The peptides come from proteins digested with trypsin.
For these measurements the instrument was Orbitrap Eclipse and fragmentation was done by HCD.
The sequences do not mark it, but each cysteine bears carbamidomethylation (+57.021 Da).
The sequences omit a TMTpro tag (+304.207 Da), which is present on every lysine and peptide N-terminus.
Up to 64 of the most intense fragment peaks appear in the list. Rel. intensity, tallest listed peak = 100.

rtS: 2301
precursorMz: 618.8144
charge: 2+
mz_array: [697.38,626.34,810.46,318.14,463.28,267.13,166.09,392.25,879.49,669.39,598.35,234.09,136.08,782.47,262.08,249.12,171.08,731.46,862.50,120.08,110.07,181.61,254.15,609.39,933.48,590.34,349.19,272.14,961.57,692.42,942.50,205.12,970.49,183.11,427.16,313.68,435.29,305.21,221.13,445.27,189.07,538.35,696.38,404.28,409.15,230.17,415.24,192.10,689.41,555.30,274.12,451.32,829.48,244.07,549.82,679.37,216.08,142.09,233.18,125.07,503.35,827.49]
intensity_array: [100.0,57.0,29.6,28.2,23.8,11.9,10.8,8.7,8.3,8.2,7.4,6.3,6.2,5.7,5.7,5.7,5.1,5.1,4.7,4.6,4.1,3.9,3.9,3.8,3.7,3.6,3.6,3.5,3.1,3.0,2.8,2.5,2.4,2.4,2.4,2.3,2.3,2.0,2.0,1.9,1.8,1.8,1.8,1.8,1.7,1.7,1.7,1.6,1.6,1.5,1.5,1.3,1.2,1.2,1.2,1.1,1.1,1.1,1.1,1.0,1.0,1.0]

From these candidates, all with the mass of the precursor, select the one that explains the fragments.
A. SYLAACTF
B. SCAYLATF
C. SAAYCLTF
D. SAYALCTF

Choose D, SAYALCTF. Compare the matched b and y ions: 7 for A, 4 for B, 6 for C and 9 for D.

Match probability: 99%
Labelled peaks:
120.08 Imm-F
136.08 Imm-Y
166.09 y1
234.09 internal CT-CO
244.07 internal CT-H2O
249.12 y2-H2O
262.08 internal CT
267.13 y2
274.12 internal LC
305.21 whole tag
392.25 b1
409.15 y3-H2O
427.16 y3
435.29 a2
445.27 b2-H2O
463.28 b2
598.35 a3
626.34 b3
669.39 a4
679.37 b4-H2O
697.38 b4
782.47 a5
810.46 b5
942.50 a6
970.49 b6